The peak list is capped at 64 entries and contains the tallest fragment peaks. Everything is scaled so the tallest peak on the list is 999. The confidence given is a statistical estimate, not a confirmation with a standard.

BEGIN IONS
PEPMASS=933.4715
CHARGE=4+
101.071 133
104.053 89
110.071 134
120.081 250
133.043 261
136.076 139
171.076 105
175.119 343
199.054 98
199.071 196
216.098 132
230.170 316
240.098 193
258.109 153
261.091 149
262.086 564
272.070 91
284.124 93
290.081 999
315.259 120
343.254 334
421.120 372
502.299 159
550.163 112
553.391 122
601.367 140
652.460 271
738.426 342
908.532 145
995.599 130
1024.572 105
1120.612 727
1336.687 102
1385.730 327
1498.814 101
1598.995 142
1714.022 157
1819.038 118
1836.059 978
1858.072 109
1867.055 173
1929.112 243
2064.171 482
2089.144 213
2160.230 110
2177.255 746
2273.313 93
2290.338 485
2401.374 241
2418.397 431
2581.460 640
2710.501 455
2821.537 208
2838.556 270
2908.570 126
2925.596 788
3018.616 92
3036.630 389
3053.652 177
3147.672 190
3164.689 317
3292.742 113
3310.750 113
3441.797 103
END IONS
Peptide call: C[Carbamidomethyl]EMEQQSQEYQILLDVK[TMT6plex]TRLEQEIATYR
Match confidence: 99%
Modifications: carbamidomethylation on C1 and a TMT 6/10/11-plex tag on K17; Molecular formula: C157[13C]4H261N42[15N]O54S2; Explained intensity: 68%; Cleavages seen: 14 of 27; From protein: Keratin, type I cytoskeletal 16 (KRT16, P08779); Species: Homo sapiens; Measured neutral mass: 3729.857 Da
What each peak is:
* 101.07 = imm. Q
* 104.05 = imm. M
* 133.04 = a1
* 136.08 = imm. Y
* 175.12 = y1
* 216.10 = int QS
* 230.17 = tag ion
* 240.10 = int EQ-H2O
* 258.11 = int EQ
* 261.09 = int EM
* 262.09 = a2
* 272.07 = b2-H2O
* 290.08 = b2
* 421.12 = b3
* 550.16 = b4
* 1819.04 = y13-NH3
* 1836.06 = y13
* 2064.17 = y15
* 2160.23 = y16-NH3
* 2177.26 = y16
* 2273.31 = y17-NH3
* 2290.34 = y17
* 2401.37 = y18-NH3
* 2418.40 = y18
* 2581.46 = y19
* 2710.50 = y20
* 2821.54 = y21-NH3
* 2838.56 = y21
* 2908.57 = y22-NH3
* 2925.60 = y22
* 3036.63 = y23-NH3
* 3053.65 = y23
* 3164.69 = y24-NH3
* 3292.74 = y25-H2O
* 3310.75 = y25
* 3441.80 = y26

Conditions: The material is from Homo sapiens. The sample: material: esophageal biopsy; multiplexed: Barrett's esophagus, paired adjacent normal and non-Barrett's control biopsies. The digestion used trypsin. The data come from Q Exactive HF-X. Where isotope peaks gave a fragment's charge, it was converted to its singly charged m/z.